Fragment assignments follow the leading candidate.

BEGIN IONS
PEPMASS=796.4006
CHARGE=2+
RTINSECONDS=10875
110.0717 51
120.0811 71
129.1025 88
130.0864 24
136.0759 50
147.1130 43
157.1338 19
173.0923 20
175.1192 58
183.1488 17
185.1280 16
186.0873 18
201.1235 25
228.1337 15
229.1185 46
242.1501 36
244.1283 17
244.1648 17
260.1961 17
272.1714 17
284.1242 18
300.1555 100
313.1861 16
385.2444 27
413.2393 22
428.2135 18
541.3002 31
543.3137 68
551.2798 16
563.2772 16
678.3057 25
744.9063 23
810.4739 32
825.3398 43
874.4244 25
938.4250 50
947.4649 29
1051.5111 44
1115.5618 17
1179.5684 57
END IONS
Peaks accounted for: 175.1192 is y1 | 201.1235 is a2 | 229.1185 is b2 | 300.1555 is b3 | 313.1861 is int AIQ | 385.2444 is a4 | 413.2393 is b4 | 428.2135 is int DAIQ | 541.3002 is b5 | 563.2772 is y5 | 678.3057 is y6 | 825.3398 is y7 | 874.4244 is y8-CH4SO | 938.4250 is y8 | 1051.5111 is y9 | 1179.5684 is y10
Top candidate: IDAIQLIM[+15.9949]DTETGR
Match confidence: 99%
Mods: oxidation on M8; Molecular formula: C66H114N18O25S; Calculated mass: 1590.7923 Da; Error: -3.6 ppm; Matched intensity: 45%; Cleavages seen: 9 of 13; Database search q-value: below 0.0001; Source protein: Caper, isoform A (Caper, Q9VM49); Location: 361-374; Taxon: Drosophila melanogaster; Measured neutral mass: 1590.787 Da; Residues whose order the peaks leave open: I1-D2, T10-G13

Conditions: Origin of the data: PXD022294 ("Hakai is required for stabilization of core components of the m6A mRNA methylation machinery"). Sample: Drosophila melanogaster. Sample details: strain: S2R+; material: cells; genotype: control knockdown (lacZ dsRNA). Digest: trypsin. Fragment spectra were generated by HCD and measured on Q Exactive Plus.